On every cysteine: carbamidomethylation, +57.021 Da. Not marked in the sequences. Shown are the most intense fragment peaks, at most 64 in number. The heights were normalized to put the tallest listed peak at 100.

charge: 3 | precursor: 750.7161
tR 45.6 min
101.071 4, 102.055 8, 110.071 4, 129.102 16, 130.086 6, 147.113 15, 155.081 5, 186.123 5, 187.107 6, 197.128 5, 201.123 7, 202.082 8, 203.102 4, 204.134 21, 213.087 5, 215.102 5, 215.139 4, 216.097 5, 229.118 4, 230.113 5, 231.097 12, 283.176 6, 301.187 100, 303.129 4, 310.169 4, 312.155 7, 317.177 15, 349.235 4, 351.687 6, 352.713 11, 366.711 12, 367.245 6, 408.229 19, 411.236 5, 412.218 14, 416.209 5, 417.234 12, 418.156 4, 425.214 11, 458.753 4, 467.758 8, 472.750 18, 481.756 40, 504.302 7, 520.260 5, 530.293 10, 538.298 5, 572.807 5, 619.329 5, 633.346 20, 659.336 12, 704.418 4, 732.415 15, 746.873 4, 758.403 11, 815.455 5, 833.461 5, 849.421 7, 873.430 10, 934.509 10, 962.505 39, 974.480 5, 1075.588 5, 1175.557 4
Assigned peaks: y1+ +K = 147.11, y2+ +G = 204.13, y3+ +P = 301.19, y5+ +TQ = 530.29, y6+ +E = 659.34, y7+ +V = 758.40, y8+ +D = 873.43, y9+ +T = 974.48, y11+ +SN = 1175.56, b3+ +IPR = 367.25, b4+ +H = 504.30, b5+ +E = 633.35, b5++ = 317.18, b6+ +V = 732.42, b6++ = 366.71, b7+ +T = 833.46, b7++ = 417.23, b8+ +E = 962.51, b8++ = 481.76, b9+ +I = 1075.59, b9++ = 538.30, b13++ = 746.87, y1-H2O+ = 129.10, y1-NH3+ = 130.09, y2-H2O+ = 186.12, y2-NH3+ = 187.11, y3-H2O+ = 283.18, y4-H2O+ = 411.24, y4-NH3+ = 412.22, b3-H2O+ = 349.24, b7-H2O+ = 815.46, b7-H2O++ = 408.23, b8-H2O++ = 472.75, b10-H2O++ = 572.81, a6+ = 704.42, a8+ = 934.51, int PG = 155.08, int VT = 201.12, int SN = 202.08, int TE-CO = 203.10, int TE-H2O = 213.09, int DV = 215.10, int NT = 216.10, int EV = 229.12, int TQ = 230.11, int TE = 231.10, int SNT = 303.13, int SNTD = 418.16, int PRHE = 520.26, int PRHEV = 619.33, imm Q = 101.07, imm E = 102.06, imm H = 110.07
Best candidate: IPRHEVTEISNTDVETQPGK
Match confidence: 99%
Other possibilities: n/a
Modified residues: none
Theoretical neutral mass: 2249.1288 Da
Mass error: -1.0 ppm
Share of listed intensity explained: 89%
Cleavages seen: 15 of 19
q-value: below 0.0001
Stretches of unproven order: I1-R3, S10-N11, T16-Q17

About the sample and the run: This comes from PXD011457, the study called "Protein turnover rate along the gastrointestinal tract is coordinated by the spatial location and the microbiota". The sample was obtained from Mus musculus. Recorded for this sample: fraction: SAX fraction pH 11. Proteins were cut into peptides with trypsin. Fragmentation: HCD.